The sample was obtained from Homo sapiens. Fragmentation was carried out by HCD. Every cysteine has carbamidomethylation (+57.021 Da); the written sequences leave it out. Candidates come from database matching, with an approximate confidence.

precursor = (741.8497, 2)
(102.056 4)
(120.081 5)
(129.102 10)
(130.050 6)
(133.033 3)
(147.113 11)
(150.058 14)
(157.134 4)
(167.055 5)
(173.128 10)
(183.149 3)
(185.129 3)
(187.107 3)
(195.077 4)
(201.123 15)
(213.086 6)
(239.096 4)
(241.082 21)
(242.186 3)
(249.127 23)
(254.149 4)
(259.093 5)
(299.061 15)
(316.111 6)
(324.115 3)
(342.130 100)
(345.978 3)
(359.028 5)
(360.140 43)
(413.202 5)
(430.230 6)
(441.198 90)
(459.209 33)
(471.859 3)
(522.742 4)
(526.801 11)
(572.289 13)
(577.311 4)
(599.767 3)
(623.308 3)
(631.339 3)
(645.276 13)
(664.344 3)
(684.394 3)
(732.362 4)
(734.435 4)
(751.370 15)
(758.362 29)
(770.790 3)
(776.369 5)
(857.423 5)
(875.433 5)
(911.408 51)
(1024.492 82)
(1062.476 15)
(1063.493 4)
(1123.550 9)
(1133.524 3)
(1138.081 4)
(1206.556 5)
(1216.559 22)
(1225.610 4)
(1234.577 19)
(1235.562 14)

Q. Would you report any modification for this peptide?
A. Yes, the peptide is modified: acetylation on the N-terminus.

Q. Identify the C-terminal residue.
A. Methionine [M].

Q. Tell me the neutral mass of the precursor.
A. 1481.685 Da, obtained as 2 × (m/z − 1.00728).

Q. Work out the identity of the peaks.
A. 102.056 (a(1)), 130.050 (b(1)), 150.058 (y(1)), 173.128 (internal-TV-28), 201.123 (internal-TV), 241.082 (b(2)-18), 249.127 (y(2)), 259.093 (b(2)), 342.130 (b(3)-18), 360.140 (b(3)), 441.198 (b(4)-18), 459.209 (b(4)), 522.742 (b(9)-18^2), 572.289 (b(5)), 577.311 (y(5)), 664.344 (y(6)), 751.370 (y(7)), 911.408 (y(8)), 1024.492 (y(9)), 1062.476 (b(9)), 1123.550 (y(10)), 1133.524 (b(10)), 1216.559 (b(11)-18), 1234.577 (b(11))

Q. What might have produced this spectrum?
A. [Acetyl]-SETVICSSRATVM
Probability correct: 99%

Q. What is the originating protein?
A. Vasodilator-stimulated phosphoprotein (VASP, P50552), residues 2 to 14.